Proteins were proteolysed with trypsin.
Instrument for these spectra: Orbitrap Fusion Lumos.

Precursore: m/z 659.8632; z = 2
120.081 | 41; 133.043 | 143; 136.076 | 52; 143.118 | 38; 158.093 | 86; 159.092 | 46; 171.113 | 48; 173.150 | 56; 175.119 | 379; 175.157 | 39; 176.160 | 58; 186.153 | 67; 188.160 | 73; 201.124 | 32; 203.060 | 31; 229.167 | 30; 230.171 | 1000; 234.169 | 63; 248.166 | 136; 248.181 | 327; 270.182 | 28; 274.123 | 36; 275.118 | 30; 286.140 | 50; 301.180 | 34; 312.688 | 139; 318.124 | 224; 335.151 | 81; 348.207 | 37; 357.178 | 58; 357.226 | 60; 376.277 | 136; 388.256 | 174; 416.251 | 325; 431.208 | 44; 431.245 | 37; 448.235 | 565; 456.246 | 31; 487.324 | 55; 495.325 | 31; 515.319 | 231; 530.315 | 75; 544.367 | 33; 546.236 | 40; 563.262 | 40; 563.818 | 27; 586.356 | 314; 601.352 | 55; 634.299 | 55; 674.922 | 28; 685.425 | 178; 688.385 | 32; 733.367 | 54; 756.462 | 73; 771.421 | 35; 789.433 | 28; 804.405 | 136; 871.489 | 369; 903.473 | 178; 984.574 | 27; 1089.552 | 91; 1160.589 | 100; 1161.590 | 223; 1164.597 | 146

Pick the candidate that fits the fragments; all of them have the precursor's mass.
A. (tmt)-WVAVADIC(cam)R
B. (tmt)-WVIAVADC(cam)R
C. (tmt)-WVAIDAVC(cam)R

Final answer: A, (tmt)-WVAVADIC(cam)R.

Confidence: 0.99
Explained peaks:
133.043: immonium C(cam)
143.118: internal VA-CO
158.093: y1-NH3
159.092: immonium W
171.113: internal VA
175.119: y1
230.171: whole tag
270.182: internal VAV
274.123: internal IC(cam)
286.140: internal VAD
318.124: y2-NH3
335.151: y2
357.178: internal AVAD
388.256: a1
416.251: b1
431.208: y3-NH3
448.235: y3
487.324: a2
515.319: b2
546.236: y4-NH3
563.262: y4
586.356: b3
634.299: y5
685.425: b4
733.367: y6
756.462: b5
804.405: y7
871.489: b6
903.473: y8
984.574: b7